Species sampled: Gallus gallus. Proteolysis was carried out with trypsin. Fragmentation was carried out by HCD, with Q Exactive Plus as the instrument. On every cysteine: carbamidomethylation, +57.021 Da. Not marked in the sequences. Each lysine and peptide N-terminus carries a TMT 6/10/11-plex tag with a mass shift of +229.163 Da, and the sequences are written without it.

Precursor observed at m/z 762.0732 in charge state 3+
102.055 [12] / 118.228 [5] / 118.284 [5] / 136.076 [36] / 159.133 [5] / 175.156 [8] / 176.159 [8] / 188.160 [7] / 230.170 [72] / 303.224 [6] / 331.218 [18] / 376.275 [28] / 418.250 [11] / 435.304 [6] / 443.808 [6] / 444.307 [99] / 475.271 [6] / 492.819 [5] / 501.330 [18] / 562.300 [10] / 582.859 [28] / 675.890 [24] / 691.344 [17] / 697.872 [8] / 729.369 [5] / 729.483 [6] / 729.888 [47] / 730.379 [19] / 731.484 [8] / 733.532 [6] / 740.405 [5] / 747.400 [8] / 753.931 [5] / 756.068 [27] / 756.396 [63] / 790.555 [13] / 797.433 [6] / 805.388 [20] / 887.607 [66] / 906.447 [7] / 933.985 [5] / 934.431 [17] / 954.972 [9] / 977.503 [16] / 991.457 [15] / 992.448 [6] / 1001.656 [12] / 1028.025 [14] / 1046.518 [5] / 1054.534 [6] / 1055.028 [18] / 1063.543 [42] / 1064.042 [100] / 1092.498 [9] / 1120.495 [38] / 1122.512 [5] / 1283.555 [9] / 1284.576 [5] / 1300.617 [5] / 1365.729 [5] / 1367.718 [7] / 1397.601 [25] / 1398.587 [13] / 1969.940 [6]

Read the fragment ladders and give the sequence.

Given a precursor m/z of 762.0732 and a charge of 3+, the neutral mass equals 2283.198 Da.

From a start of water plus a proton (19.018), the y ions read from the C-terminal end:
y1 376.275: +357.257 = K(+229.16)
y2 733.532: +357.257 = K(+229.16)
y3 790.555: +57.023 = G
y4 887.607: +97.052 = P
y5 1001.656: +114.049 = N
Mass difference, last y ion to MH+: 1282.55 = an unread stretch

b series (read from the N-terminus; start 1.007, a proton):
b1 331.218: +330.211 = T with the terminal +229.16
b2 418.250: +87.032 = S
b3 475.271: +57.021 = G
b4 562.300: +87.029 = S
b5 691.344: +129.044 = E
b6 805.388: +114.044 = N
b7 934.431: +129.043 = E
b8 991.457: +57.026 = G
b9 1120.495: +129.038 = E
b10 1283.555: +163.060 = Y
b11 1397.601: +114.046 = N

Peptide matched to the spectrum: TSGSENEGEYNPGKK, computed mass 2283.195 Da.

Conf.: 99%
Peaks accounted for: y4^2+ 444.307 | tag ion 230.170 | y4 887.607 | parent-NH3^3+ 756.396 | b9 1120.495 | imm. Y 136.076 | y1 376.275 | y6^2+ 582.859 | parent-H2O^3+ 756.068 | b11 1397.601 | y8^2+ 675.890 | b6 805.388 | b1 331.218 | y5^2+ 501.330 | b7 934.431 | b5 691.344 | y14^2+ 977.503 | b8 991.457 | y3 790.555 | imm. E 102.055 | y5 1001.656 | b2 418.250 | b4 562.300 | b10 1283.555 | b14^2+ 954.972 | a9 1092.498 | a1 303.224 | y2 733.532 | b3 475.271 | y10^2+ 797.433 | y5-NH3^2+ 492.819 | y9^2+ 740.405 | y13^2+ 933.985